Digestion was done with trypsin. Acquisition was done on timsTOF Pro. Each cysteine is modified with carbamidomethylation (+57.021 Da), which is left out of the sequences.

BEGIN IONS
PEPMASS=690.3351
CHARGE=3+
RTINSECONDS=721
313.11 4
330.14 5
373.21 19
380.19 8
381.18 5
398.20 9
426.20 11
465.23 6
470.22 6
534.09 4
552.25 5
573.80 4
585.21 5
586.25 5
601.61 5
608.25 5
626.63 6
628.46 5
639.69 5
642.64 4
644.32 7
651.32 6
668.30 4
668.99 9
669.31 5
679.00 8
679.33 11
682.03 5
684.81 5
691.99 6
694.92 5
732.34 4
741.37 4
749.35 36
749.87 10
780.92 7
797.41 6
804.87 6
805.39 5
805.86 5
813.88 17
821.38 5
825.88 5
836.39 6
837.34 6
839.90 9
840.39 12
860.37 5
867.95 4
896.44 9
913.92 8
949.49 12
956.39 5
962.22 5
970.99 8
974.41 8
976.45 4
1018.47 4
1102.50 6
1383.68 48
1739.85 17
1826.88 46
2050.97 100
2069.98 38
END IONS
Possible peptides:
  QNSLENPAIKNENEDPEK (99%)
Modifications: none | Calculated monoisotopic mass: 2067.9709 Da | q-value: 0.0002 | Precursor neutral mass: 2067.983 Da | Residues the ladder does not order: Q1-N2, P7-I9, E12-D15, P16-K18
Matched peaks: 1383.68 y12; 1826.88 y16; 749.35 y13(2+); 373.21 y3; 813.88 y14(2+); 1739.85 y15; 840.39 b15-NH3(2+); 426.20 b4-NH3; 839.90 b15-H2O(2+); 974.41 y8; 470.22 y4-H2O; 1102.50 y9; 804.87 y14-H2O(2+); 836.39 b8-H2O; 860.37 y7; 330.14 b3; 956.39 y8-H2O; 805.39 y14-NH3(2+); 668.30 b6-H2O; 313.11 b3-NH3